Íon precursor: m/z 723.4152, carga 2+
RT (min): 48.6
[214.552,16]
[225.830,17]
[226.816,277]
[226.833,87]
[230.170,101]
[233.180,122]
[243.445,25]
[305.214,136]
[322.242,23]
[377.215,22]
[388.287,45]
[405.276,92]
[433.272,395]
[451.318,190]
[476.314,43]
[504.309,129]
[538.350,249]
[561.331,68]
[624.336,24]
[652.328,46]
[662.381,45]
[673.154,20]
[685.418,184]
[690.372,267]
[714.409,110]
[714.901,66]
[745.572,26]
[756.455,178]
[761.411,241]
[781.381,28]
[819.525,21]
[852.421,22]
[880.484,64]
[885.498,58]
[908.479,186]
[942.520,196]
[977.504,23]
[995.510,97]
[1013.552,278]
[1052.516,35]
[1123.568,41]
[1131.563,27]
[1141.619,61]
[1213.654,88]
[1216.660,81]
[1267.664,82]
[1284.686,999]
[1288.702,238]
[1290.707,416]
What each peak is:
b1+	433.272
y7+	1013.552
b4+	690.372
y2+	538.350
b5+	761.411
y6+	942.520
y1+	451.318
b6+	908.479
y3+	685.418
y4+	756.455
whole tag	305.214
b2+	504.309
precursor-H2O++	714.409
b7+	995.510
a1+	405.276
b3+	561.331
precursor-NH3++	714.901
a6+	880.484
y5+	885.498
a4+	662.381
a2+	476.314
b7-H2O+	977.504
Potential peptides:
#1 (tmtpro)-QAGEAFSK(tmtpro) 0.99
Modified residues: a TMTpro tag on the N-terminus and a TMTpro tag on K8; Chemical formula: C52[13C]14H106N12[15N]4O19; Bonds covered: 7 of 7; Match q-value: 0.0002

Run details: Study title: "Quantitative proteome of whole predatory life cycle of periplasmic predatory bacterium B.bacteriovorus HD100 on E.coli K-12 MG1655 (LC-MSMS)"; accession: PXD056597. Sample species: Bdellovibrio bacteriovorus HD100. Experimental condition: strain: HD100 and K-12 MG1655; material: cell pellet; genotype: wild type; medium: Ca/HEPES buffer. The proteins were cleaved with trypsin. The instrument used was Orbitrap Fusion Lumos.